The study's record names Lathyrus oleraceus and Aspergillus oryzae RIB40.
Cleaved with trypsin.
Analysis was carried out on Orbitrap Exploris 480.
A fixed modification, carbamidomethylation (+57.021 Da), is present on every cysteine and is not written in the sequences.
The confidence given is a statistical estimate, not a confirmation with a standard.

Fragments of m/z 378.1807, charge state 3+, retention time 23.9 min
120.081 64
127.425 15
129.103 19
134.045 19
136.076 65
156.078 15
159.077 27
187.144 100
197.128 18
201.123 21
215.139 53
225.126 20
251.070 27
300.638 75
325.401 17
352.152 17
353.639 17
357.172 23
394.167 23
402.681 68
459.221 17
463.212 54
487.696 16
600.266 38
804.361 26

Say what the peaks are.
  463.212 y3 +QCR
  600.266 y4 +H
  300.638 y4(2+)
  804.361 y6 +GF
  402.681 y6(2+)
  459.221 y7(2+) +L
  394.167 y6-NH3(2+)
  187.144 internal TL-CO
  197.128 internal TL-H2O
  215.139 internal TL
  120.081 imm(F)

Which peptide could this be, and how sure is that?
NTLGFHQCR (very high)

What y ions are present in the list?
y3, y4, y6 and y7.

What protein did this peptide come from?
Alpha-glucosidase (agdA, Q12558, Aspergillus oryzae), residues 336 to 344.